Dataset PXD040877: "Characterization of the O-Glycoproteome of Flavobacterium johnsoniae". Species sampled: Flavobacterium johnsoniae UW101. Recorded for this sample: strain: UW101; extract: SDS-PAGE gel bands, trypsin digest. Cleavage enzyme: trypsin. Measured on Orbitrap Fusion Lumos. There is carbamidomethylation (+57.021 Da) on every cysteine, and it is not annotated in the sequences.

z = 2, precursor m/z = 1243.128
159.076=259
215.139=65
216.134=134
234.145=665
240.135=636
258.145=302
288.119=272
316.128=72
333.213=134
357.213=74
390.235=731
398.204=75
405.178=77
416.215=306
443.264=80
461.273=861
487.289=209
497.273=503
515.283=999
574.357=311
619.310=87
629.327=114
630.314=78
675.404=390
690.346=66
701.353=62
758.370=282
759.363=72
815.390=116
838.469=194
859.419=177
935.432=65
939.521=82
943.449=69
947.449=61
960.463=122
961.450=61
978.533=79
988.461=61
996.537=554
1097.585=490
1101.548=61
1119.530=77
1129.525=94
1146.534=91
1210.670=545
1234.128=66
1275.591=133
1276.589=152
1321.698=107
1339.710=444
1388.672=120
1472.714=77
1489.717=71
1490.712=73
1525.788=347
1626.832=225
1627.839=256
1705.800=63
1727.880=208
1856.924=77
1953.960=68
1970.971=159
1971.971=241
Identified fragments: 234.15 y2; 333.21 y3; 390.24 y4; 461.27 y5; 574.36 y6; 675.40 y7; 838.47 y8; 939.52 y9; 996.54 y10; 1097.59 y11; 1210.67 y12; 1339.71 y13; 1525.79 y14; 1626.83 y15; 1727.88 y16; 1856.92 y17; 1970.97 y18; 159.08 b2; 288.12 b3; 416.22 b4; 515.28 b5; 629.33 b6; 758.37 b7; 859.42 b8; 960.46 b9; 1146.53 b10; 1275.59 b11; 1388.67 b12; 1489.72 b13; 216.13 y2-H2O; 443.26 y5-H2O; 978.53 y10-H2O; 1321.70 y13-H2O; 1953.96 y18-NH3; 398.20 b4-H2O; 497.27 b5-H2O; 1129.53 b10-NH3; 815.39 b15-H2O 2+; 947.45 b17-H2O 2+; 487.29 a5; 1234.13 p-H2O 2+; 215.14 internal LT; 240.14 internal EK-H2O; 258.15 internal EK; 316.13 internal WE; 357.21 internal EKV; 1276.59 b11 13C; 1490.71 b13 13C; 1627.84 y15 13C; 1971.97 y18 13C
Peptide: SAEKVNETTWELTGTYTIAGVSK (99%)
Modified residues: none; Calculated mass: 2484.2384 Da; Explained intensity: 93%; Backbone bonds with an ion: 20 of 22; Source protein: Lipid/polyisoprenoid-binding YceI-like domain-containing protein (Fjoh_1780, A5FJ04); Organism: Flavobacterium johnsoniae; Stretches of unproven order: S1-A2, S22-K23